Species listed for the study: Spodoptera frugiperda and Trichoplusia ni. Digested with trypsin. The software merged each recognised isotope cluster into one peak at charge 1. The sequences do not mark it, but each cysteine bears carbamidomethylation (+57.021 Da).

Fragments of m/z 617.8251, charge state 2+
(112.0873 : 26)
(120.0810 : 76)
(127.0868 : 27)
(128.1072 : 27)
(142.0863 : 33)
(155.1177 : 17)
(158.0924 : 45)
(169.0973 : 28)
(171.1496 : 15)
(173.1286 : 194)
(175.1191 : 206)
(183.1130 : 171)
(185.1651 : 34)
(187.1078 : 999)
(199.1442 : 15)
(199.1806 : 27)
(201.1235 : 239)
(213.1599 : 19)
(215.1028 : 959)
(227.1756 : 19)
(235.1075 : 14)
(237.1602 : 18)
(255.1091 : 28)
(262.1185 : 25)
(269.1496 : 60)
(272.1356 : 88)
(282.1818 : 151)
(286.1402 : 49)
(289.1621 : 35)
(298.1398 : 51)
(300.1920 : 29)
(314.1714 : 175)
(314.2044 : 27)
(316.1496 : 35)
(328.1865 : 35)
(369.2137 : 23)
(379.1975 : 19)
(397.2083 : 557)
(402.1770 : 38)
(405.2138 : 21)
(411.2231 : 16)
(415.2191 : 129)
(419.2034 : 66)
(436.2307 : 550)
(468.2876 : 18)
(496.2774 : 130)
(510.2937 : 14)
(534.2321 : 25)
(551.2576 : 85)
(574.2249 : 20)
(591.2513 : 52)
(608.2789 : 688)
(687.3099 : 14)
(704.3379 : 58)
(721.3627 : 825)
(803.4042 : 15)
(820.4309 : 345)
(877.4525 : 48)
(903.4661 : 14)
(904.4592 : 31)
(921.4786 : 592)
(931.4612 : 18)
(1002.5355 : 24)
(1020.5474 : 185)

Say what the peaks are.
y1	175.1191
y2	289.1621
y3	436.2307
y4	551.2576
y5	608.2789
y6	721.3627
y7	820.4309
y8	921.4786
y9	1020.5474
b2	215.1028
b3	314.1714
b4	415.2191
y1-NH3	158.0924
y2-NH3	272.1356
y3-NH3	419.2034
y4-NH3	534.2321
y5-NH3	591.2513
y6-NH3	704.3379
y7-NH3	803.4042
y8-H2O	903.4661
y8-NH3	904.4592
y9-H2O	1002.5355
b4-H2O	397.2083
b5-H2O	496.2774
a2	187.1078
int VV-CO	171.1496
int VT-CO	173.1286
int VT-H2O	183.1130
int VL-CO	185.1651
int VV	199.1442
int VT	201.1235
int VL	213.1599
int FN	262.1185
int VVT-H2O	282.1818
int LGD	286.1402
int VVT	300.1920
immonium R-NH3	112.0873
immonium F	120.0810

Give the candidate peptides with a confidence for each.
DVVTVLGDFNR
Probability: 99%
Not ruled out: none in contention

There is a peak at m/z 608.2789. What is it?
The peak at m/z 608.2789 comes from y5, that is, the last 5 residues (GDFNR), charge 1+.

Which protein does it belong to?
Uncharacterized protein LOC126912158 (LOC126912158, A0A9R0E4K8, Spodoptera frugiperda), residues 279 to 289 (not unique: other genes encoding it, 1).

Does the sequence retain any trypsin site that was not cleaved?
Zero missed sites.

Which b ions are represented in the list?
b2, b3 and b4.